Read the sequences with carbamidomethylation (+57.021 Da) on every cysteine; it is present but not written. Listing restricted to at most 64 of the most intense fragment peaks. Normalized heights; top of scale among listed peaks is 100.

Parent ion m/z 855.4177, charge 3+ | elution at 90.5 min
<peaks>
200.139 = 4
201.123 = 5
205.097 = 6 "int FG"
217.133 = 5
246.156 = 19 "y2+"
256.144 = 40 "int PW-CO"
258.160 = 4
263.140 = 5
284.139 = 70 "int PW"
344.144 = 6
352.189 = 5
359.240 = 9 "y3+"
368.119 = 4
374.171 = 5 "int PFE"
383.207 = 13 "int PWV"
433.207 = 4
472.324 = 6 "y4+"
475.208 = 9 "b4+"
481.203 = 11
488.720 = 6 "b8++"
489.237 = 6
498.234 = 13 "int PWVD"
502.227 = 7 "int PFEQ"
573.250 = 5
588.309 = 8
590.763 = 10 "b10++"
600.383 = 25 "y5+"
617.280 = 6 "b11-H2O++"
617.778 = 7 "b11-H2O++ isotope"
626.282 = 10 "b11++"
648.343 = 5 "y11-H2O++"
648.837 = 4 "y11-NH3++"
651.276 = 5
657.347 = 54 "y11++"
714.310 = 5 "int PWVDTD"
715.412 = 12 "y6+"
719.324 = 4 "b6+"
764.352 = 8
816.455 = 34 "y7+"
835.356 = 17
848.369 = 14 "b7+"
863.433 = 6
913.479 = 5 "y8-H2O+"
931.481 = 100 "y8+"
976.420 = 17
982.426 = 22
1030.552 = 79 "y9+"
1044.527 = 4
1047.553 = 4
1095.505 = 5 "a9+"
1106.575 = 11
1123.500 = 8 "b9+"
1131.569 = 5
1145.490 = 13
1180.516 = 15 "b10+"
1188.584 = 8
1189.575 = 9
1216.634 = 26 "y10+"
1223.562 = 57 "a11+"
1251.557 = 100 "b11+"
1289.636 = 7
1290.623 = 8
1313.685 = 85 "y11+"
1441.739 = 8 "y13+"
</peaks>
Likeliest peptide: GTCRPFEQFGAPWVDTDQLLAR
Match probability: 99%
Modified residues: only the fixed ones | Chemical formula: C114H170N32O34S | Monoisotopic mass: 2563.2278 Da | Mass error: +1.4 ppm | Share of listed intensity explained: 80% | Cleavages seen: 16 of 21 | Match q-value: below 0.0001 | Taxon: Myxococcus xanthus | Observed mass: 2563.231 Da
Likely also present: HDDIPEGAFYMTGSIDEVVENAR/3 at m/z 855.72, with b3+ 368.119, b4+ 481.203, y5+ 588.309, b8+ 835.356, b9+ 982.426, y9+ 1044.527, y10+ 1131.569, b10+ 1145.490, y11+ 1188.584, y12+ 1289.636

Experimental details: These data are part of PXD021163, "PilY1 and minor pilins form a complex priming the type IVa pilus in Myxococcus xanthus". Biological source: Myxococcus xanthus DK 1622. Recorded for this sample: strain: DK1622 derivative. Protease for the digest: trypsin. Instrument used: Q Exactive.